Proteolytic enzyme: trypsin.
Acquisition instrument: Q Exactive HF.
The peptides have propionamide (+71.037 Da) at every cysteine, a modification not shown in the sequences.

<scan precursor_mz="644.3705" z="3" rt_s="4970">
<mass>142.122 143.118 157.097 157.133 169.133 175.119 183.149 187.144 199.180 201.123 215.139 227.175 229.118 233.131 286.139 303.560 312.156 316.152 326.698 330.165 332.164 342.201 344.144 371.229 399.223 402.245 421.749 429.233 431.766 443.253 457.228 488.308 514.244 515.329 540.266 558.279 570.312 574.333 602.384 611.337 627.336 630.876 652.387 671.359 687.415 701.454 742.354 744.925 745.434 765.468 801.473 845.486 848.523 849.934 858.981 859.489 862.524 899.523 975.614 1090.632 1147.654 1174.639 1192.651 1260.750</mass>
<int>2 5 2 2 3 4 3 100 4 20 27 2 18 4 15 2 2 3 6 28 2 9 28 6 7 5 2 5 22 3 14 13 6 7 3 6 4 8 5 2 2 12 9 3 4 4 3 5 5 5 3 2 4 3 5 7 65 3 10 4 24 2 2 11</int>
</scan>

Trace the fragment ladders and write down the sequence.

Neutral mass 1930.090 Da (precursor m/z 644.3705, 3+).

y ions: C-terminus first, starting mass water plus a proton (19.018):
y1 175.119: +156.101 = R
y3 402.245: +227.126 = a mass that would fit A + R, or L/I + N, or Q + V
y4 515.329: +113.084 = L/I
y5 652.387: +137.058 = H
y6 765.468: +113.081 = L/I
y7 862.524: +97.056 = P
y8 975.614: +113.090 = L/I
y9 1090.632: +115.018 = D
y10 1147.654: +57.022 = G
y11 1260.750: +113.096 = L/I
How far from the last y ion to MH+? 670.35 = a gap, not read here

The b ladder begins at 1.007 (a proton) and is read from the N-terminus:
b2 215.139: +214.132 = a mass that would fit L/I + T
b3 330.165: +115.026 = D
b4 443.253: +113.088 = L/I
b5 558.279: +115.026 = D
b6 671.359: +113.080 = L/I

That gives [214.132 Da]DLDLLGDLPLHL[227.126 Da]R; these steps do not settle the rest. Mass does not tell L from I, so L stands for either.

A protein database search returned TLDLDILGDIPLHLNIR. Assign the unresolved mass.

214.132 = TL (calculated 214.132)
227.126 = NI (calculated 227.127)
Whole peptide: calculated 1930.089 Da, measured 1930.090.

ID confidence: confident, 99%
Ion assignments: 175.119 y1; 187.144 a2; 199.180 IL-CO internal; 201.123 LD-CO internal; 215.139 b2; 227.175 IL internal; 229.118 LD internal; 286.139 LGD internal; 312.156 b3-H2O; 326.698 y5^2; 330.165 b3; 342.201 LDL internal; 344.144 DLD internal; 399.223 DILG internal; 402.245 y3; 431.766 y7^2; 443.253 b4; 457.228 LDLD internal; 488.308 y8^2; 515.329 y4; 540.266 b5-H2O; 558.279 b5; 574.333 y10^2; 630.876 y11^2; 652.387 y5; 671.359 b6; 687.415 y12^2; 744.925 y13^2; 765.468 y6; 801.473 y14^2; 858.981 y15^2; 859.489 y15^2 isotope; 862.524 y7; 975.614 y8; 1090.632 y9; 1147.654 y10; 1260.750 y11